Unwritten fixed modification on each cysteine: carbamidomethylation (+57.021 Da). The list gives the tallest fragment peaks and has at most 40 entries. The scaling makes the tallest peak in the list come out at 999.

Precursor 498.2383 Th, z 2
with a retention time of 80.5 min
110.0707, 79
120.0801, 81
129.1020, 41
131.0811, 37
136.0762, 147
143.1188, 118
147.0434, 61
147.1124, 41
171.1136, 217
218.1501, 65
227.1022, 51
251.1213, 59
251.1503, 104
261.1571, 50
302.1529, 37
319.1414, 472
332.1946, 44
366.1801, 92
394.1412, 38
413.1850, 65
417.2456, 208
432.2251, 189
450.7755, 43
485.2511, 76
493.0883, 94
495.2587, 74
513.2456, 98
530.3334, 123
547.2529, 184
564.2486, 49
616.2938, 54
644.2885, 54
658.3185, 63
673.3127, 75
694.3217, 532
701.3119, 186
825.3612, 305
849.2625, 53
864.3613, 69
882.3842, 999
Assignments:
y2 +HY: 319.14
y3 +L: 432.23
y4 +D: 547.25
y5 +F: 694.32
y6 +M: 825.36
y6^2: 413.19
y7 +G: 882.38
b2 +LG: 171.11
b3 +M: 302.15
b5 +FD: 564.25
a2: 143.12
internal LH: 251.15
internal DLH: 366.18
internal MFD: 394.14
internal FDLH: 513.25
Imm-H: 110.07
Imm-F: 120.08
Imm-Y: 136.08
Hits:
- LGMFDLHY (99%)
Modifications: none | Calculated monoisotopic mass: 994.4582 Da | Error: +3.8 ppm | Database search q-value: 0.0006 | Protein match: Alpha-1-antiproteinase (SERPINA1, P34955) | Protein's organism: Bos taurus | Observed mass: 994.462 Da

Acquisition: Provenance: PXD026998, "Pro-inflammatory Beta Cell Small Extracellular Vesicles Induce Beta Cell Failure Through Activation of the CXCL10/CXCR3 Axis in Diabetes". Organism(s): Mus musculus. Recorded for this sample: strain: MIN6; material: small extracellular vesicles from beta cells; treatment: pro-inflammatory cytokines. The digest was prepared with trypsin. Precursors were fragmented using HCD; instrument: Orbitrap Fusion Lumos.